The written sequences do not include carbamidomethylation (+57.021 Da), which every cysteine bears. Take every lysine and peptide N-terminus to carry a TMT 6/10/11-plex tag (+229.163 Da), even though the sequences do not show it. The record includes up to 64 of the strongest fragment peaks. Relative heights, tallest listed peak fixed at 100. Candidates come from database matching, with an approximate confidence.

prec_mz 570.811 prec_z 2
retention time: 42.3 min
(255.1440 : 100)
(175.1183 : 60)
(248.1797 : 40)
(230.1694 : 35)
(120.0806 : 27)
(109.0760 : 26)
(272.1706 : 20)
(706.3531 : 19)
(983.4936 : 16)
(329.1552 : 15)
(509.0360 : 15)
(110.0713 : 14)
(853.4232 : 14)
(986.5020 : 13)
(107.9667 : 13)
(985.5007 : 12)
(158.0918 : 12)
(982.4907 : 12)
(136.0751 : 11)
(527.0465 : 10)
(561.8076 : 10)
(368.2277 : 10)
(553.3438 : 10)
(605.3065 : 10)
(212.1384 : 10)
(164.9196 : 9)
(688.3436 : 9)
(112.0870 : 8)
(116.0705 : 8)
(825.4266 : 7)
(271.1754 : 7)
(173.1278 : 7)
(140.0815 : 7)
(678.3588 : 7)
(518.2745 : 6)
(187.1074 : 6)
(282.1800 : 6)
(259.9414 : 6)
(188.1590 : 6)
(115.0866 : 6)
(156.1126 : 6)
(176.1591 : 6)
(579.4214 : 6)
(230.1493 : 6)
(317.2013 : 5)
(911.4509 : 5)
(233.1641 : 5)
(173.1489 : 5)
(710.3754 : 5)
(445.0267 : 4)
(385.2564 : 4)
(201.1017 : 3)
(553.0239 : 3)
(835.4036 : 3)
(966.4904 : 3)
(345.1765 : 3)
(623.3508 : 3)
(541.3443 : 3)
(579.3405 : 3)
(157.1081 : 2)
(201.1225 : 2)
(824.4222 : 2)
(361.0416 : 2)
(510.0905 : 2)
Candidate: SNSSTFIR (0.99)
Modified residues: only the fixed ones; Molecular formula: C46[13C]4H82N13[15N]O16; Matched intensity: 34%; Bond coverage: 7 of 7; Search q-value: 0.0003; Source protein: A-kinase anchor protein 8 (Akap8, Q9DBR0); Residues: 199-206; Residues the ladder does not order: none
What each peak is: 175.1183 y1; 623.3508 y5; 710.3754 y6; 824.4222 y7; 317.2013 b1; 518.2745 b3; 605.3065 b4; 706.3531 b5; 853.4232 b6; 157.1081 y1-H2O; 158.0918 y1-NH3; 271.1754 y2-NH3; 688.3436 b5-H2O; 835.4036 b6-H2O; 678.3588 a5; 825.4266 a6; 561.8076 prec-H2O²⁺; 112.0870 imm R-NH3; 120.0806 imm F; 230.1694 whole tag

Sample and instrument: The analysed material came from Mus musculus. Sample conditions: material: CD4+ T cell blasts; extract: streptavidin affinity purification; mixed: p110δ-AviTag vs control pull-down, unstimulated vs TCR-stimulated. The proteins underwent trypsin digestion. Instrument: Q Exactive Plus (fragmentation by HCD).